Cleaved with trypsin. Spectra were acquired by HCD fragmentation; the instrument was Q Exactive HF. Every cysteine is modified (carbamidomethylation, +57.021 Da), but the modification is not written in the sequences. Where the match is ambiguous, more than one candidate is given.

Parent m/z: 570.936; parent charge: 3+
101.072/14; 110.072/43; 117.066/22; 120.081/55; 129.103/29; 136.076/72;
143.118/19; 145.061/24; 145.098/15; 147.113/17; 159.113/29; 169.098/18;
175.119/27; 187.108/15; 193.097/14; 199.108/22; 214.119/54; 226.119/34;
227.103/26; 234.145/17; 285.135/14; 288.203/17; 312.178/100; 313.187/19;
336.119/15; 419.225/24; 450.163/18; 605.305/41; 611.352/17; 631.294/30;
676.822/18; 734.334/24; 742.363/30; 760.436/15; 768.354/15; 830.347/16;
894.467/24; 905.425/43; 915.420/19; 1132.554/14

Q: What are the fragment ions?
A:
147.113: y1 +K
234.145: y2 +S
419.225: y4 +GQ
605.305: y5 +W
742.363: y6 +H
905.425: y7 +Y
1132.554: y9 +NI
676.822: y11++ +GY
734.334: y12++ +D
145.061: b2 +GS
129.103: y1-H2O
226.119: b3-H2O
117.066: a2
336.119: int. DGY
450.163: int. DGYN
101.072: immonium Q
110.072: immonium H
136.076: immonium Y

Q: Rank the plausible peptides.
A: GSVDGYNIYHWGQSK - 0.99

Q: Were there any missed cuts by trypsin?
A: None were missed.

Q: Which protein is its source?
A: Fibronectin type III domain-containing protein-like (LOC116286544, A0A6P8GZP3, Actinia tenebrosa), residues 865 to 879.

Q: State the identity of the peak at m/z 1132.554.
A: The annotation at m/z 1132.554 is y9, which stands for the last 9 residues (NIYHWGQSK), charge 1+.

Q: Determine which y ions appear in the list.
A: y1, y2, y4, y5, y6, y7, y9, y11 and y12.